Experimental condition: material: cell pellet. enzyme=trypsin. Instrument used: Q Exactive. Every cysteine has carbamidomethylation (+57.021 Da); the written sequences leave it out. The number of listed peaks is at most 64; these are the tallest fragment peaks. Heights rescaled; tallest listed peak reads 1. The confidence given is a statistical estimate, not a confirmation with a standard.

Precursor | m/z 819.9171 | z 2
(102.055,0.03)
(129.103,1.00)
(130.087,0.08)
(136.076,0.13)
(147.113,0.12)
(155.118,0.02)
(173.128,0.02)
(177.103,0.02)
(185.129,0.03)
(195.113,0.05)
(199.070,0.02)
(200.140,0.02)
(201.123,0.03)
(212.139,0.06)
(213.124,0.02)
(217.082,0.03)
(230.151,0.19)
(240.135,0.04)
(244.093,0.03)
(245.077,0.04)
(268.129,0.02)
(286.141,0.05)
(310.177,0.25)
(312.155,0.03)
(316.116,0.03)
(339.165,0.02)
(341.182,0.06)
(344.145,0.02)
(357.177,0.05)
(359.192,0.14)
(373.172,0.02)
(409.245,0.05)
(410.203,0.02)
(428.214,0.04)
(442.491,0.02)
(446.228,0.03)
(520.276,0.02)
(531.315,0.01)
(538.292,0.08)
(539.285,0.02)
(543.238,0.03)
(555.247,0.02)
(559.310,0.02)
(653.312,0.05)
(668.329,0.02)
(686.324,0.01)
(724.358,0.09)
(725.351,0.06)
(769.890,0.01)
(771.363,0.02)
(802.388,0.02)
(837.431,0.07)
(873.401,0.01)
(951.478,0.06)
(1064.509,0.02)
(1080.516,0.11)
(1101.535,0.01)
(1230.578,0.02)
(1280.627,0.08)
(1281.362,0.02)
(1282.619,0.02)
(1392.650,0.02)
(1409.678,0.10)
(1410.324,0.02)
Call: TKESIENLADEVYK - 99%
Modifications: none; Calculated monoisotopic mass: 1637.8148 Da; Share of listed intensity explained: 85%; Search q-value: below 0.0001; Measured neutral mass: 1637.820 Da; Order not shown by the fragments: T1-K2
Marked peaks: 102.055 immonium E; 129.103 y(1)-H2O+; 130.087 y(1)-NH3+; 136.076 immonium Y; 147.113 y(1)+; 173.128 internal SI-CO; 185.129 internal LA; 199.070 internal ES-H2O; 201.123 internal SI; 212.139 b(2)-H2O+; 213.124 b(2)-NH3+; 217.082 internal ES; 230.151 b(2)+; 244.093 internal EN; 245.077 internal DE; 310.177 y(2)+; 316.116 internal ADE; 339.165 internal IEN-H2O; 341.182 b(3)-H2O+; 344.145 internal DEV; 357.177 internal IEN; 359.192 b(3)+; 409.245 y(3)+; 428.214 b(4)-H2O+; 446.228 b(4)+; 520.276 y(4)-H2O+; 531.315 a(5)+; 538.292 y(4)+; 559.310 b(5)+; 653.312 y(5)+; 724.358 y(6)+; 802.388 b(7)+; 837.431 y(7)+; 951.478 y(8)+; 1080.516 y(9)+; 1101.535 b(10)+; 1230.578 b(11)+; 1280.627 y(11)+; 1392.650 y(12)-NH3+; 1409.678 y(12)+